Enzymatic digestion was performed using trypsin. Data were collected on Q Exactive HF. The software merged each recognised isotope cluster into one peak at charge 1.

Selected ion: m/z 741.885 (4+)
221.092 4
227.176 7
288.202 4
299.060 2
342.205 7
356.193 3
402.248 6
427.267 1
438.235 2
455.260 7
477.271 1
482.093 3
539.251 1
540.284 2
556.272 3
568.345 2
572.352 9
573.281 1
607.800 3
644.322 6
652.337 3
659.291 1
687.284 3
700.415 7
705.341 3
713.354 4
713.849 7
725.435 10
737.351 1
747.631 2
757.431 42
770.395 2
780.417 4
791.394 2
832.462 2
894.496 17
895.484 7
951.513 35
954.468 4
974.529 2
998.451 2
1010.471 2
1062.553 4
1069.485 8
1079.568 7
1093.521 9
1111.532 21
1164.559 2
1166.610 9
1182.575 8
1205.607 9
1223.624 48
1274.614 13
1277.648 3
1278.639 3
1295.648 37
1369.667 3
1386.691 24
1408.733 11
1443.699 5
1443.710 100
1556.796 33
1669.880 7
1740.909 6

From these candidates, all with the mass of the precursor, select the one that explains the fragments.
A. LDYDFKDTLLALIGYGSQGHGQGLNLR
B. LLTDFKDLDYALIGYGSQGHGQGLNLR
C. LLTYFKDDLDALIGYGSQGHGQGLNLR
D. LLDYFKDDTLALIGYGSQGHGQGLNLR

Option D.

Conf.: 99%
Ions assigned:
m/z 221.092: internal GY
m/z 227.176: b2
m/z 288.202: y2
m/z 342.205: b3
m/z 356.193: internal GQGL
m/z 402.248: y3
m/z 539.251: internal LDYF
m/z 540.284: y10²⁺
m/z 556.272: b9²⁺
m/z 572.352: y5
m/z 652.337: b5
m/z 700.415: y6
m/z 713.354: y14-H2O²⁺
m/z 713.849: y14-NH3²⁺
m/z 757.431: y7
m/z 770.395: y15-NH3²⁺
m/z 780.417: b6
m/z 894.496: y8
m/z 951.513: y9
m/z 1010.471: b8
m/z 1062.553: y10-NH3
m/z 1079.568: y10
m/z 1093.521: b9-H2O
m/z 1111.532: b9
m/z 1166.610: y11
m/z 1205.607: y12-H2O
m/z 1223.624: y12
m/z 1277.648: b11-H2O
m/z 1278.639: b11-NH3
m/z 1295.648: b11
m/z 1369.667: y25²⁺
m/z 1386.691: y13
m/z 1408.733: b12
m/z 1443.710: y14
m/z 1556.796: y15
m/z 1669.880: y16
m/z 1740.909: y17